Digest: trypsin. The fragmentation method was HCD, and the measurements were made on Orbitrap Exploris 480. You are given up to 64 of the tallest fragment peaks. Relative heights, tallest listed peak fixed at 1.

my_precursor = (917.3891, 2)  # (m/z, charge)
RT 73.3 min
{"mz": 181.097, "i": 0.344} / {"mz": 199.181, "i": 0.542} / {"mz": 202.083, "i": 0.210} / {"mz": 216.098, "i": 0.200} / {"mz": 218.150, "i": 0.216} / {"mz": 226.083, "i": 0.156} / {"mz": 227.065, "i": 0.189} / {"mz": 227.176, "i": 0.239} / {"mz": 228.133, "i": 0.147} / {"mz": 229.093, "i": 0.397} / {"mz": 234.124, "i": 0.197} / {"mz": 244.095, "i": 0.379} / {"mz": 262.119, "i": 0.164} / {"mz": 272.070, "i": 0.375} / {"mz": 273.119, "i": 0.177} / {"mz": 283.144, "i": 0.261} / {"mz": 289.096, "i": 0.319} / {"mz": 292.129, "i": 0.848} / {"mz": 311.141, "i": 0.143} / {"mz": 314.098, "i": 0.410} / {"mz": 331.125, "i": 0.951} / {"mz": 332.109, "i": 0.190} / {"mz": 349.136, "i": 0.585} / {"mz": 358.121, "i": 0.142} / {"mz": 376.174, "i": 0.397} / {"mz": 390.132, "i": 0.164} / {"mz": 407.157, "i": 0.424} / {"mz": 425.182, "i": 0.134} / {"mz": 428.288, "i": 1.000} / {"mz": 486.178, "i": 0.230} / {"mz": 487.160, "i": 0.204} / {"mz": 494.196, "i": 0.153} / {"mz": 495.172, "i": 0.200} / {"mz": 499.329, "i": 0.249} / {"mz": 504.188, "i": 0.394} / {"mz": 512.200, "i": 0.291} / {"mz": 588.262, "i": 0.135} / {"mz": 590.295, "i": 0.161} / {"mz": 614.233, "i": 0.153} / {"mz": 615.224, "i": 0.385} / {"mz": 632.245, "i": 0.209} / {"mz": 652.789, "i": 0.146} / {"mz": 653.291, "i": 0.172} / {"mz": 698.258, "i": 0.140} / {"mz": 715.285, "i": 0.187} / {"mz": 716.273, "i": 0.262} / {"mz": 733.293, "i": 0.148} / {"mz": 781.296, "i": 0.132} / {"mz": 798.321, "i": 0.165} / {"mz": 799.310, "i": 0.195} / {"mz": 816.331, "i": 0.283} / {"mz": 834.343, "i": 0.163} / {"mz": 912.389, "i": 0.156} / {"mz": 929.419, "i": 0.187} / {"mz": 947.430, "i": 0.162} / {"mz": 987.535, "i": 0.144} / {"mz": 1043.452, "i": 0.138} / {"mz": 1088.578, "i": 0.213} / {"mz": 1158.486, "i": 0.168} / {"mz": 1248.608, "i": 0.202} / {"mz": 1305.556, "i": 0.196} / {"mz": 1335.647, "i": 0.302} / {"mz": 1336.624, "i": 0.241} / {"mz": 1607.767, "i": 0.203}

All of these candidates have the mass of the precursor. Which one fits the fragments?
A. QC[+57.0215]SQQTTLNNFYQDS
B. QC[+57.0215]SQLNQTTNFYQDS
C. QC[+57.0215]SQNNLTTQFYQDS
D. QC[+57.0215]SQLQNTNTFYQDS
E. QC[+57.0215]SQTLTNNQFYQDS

Option: A; peptide: QC[+57.0215]SQQTTLNNFYQDS. How many b and y ions match? 8 for A, 4 for B, 4 for C, 4 for D and 4 for E.

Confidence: high, 99%
Peak labels:
331.125	y3-H2O
349.136	y3
407.157	internal YQD
504.188	b4
615.224	b5-NH3
272.070	b2-NH3
289.096	b2
512.200	y4
816.331	b7-H2O
716.273	b6-NH3
486.178	b4-H2O
632.245	b5
487.160	b4-NH3
495.172	y4-NH3
1305.556	b11-NH3
332.109	y3-NH3
929.419	b8-H2O
715.285	b6-H2O
1158.486	b10-NH3
834.343	b7
947.430	b8
614.233	b5-H2O
733.293	b6
358.121	b3-H2O
1043.452	b9-H2O
425.182	internal NFY